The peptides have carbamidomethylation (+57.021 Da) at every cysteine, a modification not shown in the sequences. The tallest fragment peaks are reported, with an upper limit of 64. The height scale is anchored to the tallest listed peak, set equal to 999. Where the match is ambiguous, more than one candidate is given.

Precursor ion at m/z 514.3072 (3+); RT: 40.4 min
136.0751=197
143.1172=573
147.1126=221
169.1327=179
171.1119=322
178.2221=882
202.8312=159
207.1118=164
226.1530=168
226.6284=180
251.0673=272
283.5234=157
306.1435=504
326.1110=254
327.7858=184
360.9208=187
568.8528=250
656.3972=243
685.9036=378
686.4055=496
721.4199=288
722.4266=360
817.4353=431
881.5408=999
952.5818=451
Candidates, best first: {"VASFALAPKPDLIAK": "99%"}
Precursor error: -1.7 ppm | Matched intensity: 58% | Cleavages seen: 7 of 14 | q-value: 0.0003 | Organism: Mycolicibacterium smegmatis
What each peak is: 147.1126 [y1], 656.3972 [y6], 881.5408 [y8], 952.5818 [y9], 568.8528 [y11²⁺], 685.9036 [y13²⁺], 721.4199 [y14²⁺], 171.1119 [b2], 143.1172 [a2], 226.1530 [int(PK)], 306.1435 [int(ASF)], 686.4055 [y13²⁺ isotope]

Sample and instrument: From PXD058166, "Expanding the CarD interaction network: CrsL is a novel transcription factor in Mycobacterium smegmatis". Sample organism: Mycolicibacterium smegmatis. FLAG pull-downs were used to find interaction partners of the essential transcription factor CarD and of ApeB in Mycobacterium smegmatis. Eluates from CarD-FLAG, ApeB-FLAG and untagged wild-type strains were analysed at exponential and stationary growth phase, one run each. Experimental condition: material: cells; genotype: ApeB-FLAG; treatment: anhydrotetracycline induction; dose: 10 ng/mL anhydrotetracycline; time: exponential phase (6 h); medium: Middlebrook 7H9 with 0.2% glycerol and 0.05% Tween 80; extract: anti-FLAG immunoprecipitation eluate. Enzymatic digestion was performed using trypsin. The instrument was Orbitrap Fusion Lumos, and the fragmentation method was HCD.